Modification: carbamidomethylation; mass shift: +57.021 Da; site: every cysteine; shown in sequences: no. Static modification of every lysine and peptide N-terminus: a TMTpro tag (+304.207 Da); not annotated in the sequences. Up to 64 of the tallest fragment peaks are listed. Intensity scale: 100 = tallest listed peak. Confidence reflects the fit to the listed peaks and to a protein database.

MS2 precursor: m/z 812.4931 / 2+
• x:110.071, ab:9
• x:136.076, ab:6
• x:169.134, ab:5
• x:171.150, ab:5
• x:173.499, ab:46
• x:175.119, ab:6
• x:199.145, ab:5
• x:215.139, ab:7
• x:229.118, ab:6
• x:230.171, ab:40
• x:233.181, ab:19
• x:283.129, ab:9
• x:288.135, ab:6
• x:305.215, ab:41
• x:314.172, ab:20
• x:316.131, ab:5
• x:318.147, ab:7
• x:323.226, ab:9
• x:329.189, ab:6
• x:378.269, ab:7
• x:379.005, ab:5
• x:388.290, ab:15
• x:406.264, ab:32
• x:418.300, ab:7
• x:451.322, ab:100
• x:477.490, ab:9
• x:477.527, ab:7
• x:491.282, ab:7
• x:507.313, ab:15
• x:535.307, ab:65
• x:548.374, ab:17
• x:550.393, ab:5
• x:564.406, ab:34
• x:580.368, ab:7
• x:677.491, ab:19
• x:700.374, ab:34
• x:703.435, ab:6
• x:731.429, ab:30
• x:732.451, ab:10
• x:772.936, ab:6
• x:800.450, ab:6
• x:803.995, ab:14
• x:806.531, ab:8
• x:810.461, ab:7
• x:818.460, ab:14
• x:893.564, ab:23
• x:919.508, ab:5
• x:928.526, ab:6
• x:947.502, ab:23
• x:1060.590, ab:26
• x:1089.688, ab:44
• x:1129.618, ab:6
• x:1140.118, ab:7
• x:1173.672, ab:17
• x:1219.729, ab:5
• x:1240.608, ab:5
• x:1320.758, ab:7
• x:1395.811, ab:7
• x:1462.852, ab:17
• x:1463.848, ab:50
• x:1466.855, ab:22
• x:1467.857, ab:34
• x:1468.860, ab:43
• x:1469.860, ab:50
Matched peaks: 451.32 -> y1+, 564.41 -> y2+, 677.49 -> y3+, 806.53 -> y4+, 893.56 -> y5+, 1089.69 -> y7+, 406.26 -> b1+, 535.31 -> b2+, 731.43 -> b4+, 818.46 -> b5+, 947.50 -> b6+, 1060.59 -> b7+, 1173.67 -> b8+, 800.45 -> b5-H2O+, 378.27 -> a1+, 507.31 -> a2+, 703.44 -> a4+, 919.51 -> a6+, 305.22 -> whole tag
Top candidate: TEPVSELLK - 0.99
PTMs: only the fixed ones
Chemical formula: C61[13C]14H128N12[15N]4O22
Monoisotopic mass: 1622.9740 Da
Precursor mass error: -1.5 ppm
Intensity explained: 45%
Protein: Cathepsin D (Ctsd, P18242)
Precursor neutral mass: 1622.972 Da

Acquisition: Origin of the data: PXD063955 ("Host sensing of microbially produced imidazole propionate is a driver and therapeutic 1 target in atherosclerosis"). Taxon: Mus musculus. Proteolysis: trypsin. Run on Orbitrap Fusion, fragmented with HCD.